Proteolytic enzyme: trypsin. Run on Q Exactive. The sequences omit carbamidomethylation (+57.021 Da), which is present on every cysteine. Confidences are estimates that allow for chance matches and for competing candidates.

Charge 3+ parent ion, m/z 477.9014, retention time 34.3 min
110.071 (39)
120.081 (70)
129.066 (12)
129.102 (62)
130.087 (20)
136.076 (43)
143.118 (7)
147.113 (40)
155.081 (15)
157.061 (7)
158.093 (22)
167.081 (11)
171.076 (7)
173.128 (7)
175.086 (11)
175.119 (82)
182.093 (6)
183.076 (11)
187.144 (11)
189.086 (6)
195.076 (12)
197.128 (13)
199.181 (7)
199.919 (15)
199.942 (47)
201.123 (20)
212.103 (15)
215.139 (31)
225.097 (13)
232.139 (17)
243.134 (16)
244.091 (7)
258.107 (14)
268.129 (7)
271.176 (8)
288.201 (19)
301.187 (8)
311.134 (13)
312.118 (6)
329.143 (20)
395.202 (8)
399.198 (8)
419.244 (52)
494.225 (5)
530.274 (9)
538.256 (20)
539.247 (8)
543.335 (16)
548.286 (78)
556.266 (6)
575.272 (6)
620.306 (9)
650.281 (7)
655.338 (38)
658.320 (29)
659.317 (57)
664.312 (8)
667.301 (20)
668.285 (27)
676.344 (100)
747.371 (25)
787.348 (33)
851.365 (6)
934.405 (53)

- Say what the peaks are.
  158.093 (y1-NH3); 175.119 (y1); 182.093 (b2-H2O); 183.076 (b2-NH3); 215.139 (int. EL-CO); 243.134 (int. EL); 244.091 (int. NE); 258.107 (int. QE); 271.176 (y2-NH3); 288.201 (y2); 311.134 (b3-H2O); 312.118 (b3-NH3); 329.143 (b3); 419.244 (y3); 530.274 (y4-H2O); 538.256 (b5-H2O); 539.247 (b5-NH3); 548.286 (y4); 556.266 (b5); 659.317 (y5-NH3); 667.301 (b6-H2O); 668.285 (b6-NH3); 676.344 (y5); 747.371 (y6)

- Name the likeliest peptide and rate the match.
  QAELNEAQEMIR (0.99)

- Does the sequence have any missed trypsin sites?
  No missed cleavages.